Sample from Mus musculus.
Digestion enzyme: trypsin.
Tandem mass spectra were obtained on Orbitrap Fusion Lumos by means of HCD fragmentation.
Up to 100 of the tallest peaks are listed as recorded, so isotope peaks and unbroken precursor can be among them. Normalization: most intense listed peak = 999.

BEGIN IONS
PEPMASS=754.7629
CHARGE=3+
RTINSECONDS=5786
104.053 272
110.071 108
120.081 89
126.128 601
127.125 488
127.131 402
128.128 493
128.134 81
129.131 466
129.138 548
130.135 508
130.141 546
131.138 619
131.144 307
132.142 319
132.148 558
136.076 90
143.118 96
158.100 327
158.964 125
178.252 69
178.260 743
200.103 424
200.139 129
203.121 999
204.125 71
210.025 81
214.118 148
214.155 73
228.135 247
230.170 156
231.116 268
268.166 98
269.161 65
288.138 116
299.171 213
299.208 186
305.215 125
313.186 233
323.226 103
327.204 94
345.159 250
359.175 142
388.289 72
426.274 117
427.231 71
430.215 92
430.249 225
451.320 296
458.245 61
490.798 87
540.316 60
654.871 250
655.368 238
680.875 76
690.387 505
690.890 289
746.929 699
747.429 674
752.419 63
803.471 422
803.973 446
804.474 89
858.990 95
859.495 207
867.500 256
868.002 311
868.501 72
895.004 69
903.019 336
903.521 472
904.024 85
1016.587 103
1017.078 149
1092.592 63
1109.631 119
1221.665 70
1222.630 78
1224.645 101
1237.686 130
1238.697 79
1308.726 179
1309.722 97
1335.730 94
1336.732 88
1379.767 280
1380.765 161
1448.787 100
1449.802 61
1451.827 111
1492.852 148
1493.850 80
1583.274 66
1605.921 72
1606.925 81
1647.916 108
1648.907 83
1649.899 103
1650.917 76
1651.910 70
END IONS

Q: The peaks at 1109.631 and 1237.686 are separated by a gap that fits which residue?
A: The gap comes to 128.055. The residue that fits is glutamine (Q), residue mass 128.059.

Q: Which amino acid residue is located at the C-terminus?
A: K (lysine).

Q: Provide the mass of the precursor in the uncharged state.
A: 2261.267 Da, from (m/z − 1.00728) × 3.

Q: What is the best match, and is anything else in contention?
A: {"MVGGIAQIIAAQEEMLRK[TMTpro]": 0.99}

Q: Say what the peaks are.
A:
- 104.053: Imm-M
- 126.128: reporter
- 127.125: reporter
- 127.131: reporter
- 128.128: reporter
- 128.134: reporter
- 129.131: reporter
- 129.138: reporter
- 130.135: reporter
- 130.141: reporter
- 131.138: reporter
- 131.144: reporter
- 132.142: reporter
- 132.148: reporter
- 200.103: internal-AQ
- 203.121: a(2)
- 204.125: a(2) M+1
- 214.118: internal-VGG
- 228.135: internal-GGI
- 231.116: b(2)
- 288.138: b(3)
- 299.171: internal-GGIA
- 305.215: intact tag
- 313.186: internal-IAQ
- 327.204: internal-VGGI
- 345.159: b(4)
- 426.274: y(4)++
- 430.249: a(5)
- 451.320: y(1)
- 458.245: b(5)
- 490.798: y(5)++
- 654.871: y(8)++
- 655.368: y(8)++ M+1
- 690.387: y(9)++
- 690.890: y(9)++ M+1
- 746.929: y(10)++
- 747.429: y(10)++ M+1
- 752.419: b(8)-H2O
- 803.471: y(11)++
- 803.973: y(11)++ M+1
- 804.474: y(11)++ M+2
- 858.990: y(12)-NH3++
- 867.500: y(12)++
- 868.002: y(12)++ M+1
- 868.501: y(12)++ M+2
- 903.019: y(13)++
- 903.521: y(13)++ M+1
- 904.024: y(13)++ M+2
- 1016.587: y(16)++
- 1109.631: y(6)
- 1237.686: y(7)
- 1238.697: y(7) M+1
- 1308.726: y(8)
- 1309.722: y(8) M+1
- 1379.767: y(9)
- 1380.765: y(9) M+1
- 1492.852: y(10)
- 1493.850: y(10) M+1
- 1605.921: y(11)
- 1606.925: y(11) M+1

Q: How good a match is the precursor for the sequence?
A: Using the theoretical m/z of 754.7593, one obtains an error of +4.8 ppm.

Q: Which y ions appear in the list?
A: y1, y4, y5, y6, y7, y8, y9, y10, y11, y12, y13 and y16.

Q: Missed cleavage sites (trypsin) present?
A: Number missed: 1, directly after R17.